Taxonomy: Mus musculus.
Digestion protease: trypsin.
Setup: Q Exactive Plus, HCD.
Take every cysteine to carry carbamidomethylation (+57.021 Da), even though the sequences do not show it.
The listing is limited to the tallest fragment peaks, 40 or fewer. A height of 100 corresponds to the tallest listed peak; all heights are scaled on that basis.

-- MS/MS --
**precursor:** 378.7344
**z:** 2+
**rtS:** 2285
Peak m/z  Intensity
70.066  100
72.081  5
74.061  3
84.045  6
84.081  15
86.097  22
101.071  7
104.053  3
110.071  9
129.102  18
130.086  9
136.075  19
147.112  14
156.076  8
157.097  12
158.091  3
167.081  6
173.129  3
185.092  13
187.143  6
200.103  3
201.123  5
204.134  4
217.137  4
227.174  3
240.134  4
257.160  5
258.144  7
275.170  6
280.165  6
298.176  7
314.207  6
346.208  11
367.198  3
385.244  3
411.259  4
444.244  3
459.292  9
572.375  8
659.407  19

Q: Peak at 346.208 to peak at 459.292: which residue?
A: The interval measures 113.084 and matches leucine or isoleucine (L/I), residue mass 113.084.

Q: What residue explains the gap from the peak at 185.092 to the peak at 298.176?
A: The gap comes to 113.084. The residue that fits is leucine or isoleucine (L/I), residue mass 113.084.

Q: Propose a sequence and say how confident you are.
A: {"PSLLAQK": "probable", "TVLQAPK": "unlikely"}

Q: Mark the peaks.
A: [(70.066, "imm(P)"), (84.045, "imm(Q-NH3)"), (84.081, "imm(K-NH3)"), (86.097, "imm(L/I)"), (101.071, "imm(Q)"), (129.102, "y1-H2O"), (130.086, "y1-NH3"), (147.112, "y1"), (157.097, "a2"), (167.081, "b2-H2O"), (173.129, "int. SL-CO"), (185.092, "b2"), (200.103, "int. AQ"), (201.123, "int. SL"), (227.174, "int. LL"), (257.160, "y2-H2O"), (258.144, "y2-NH3"), (275.170, "y2"), (280.165, "b3-H2O"), (298.176, "b3"), (314.207, "int. SLL"), (346.208, "y3"), (385.244, "int. SLLA"), (411.259, "b4"), (459.292, "y4"), (572.375, "y5"), (659.407, "y6")]

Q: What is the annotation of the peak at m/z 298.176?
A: m/z 298.176 is b3: the first 3 residues (PSL), charge 1+.

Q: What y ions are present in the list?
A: y1, y2, y3, y4, y5 and y6.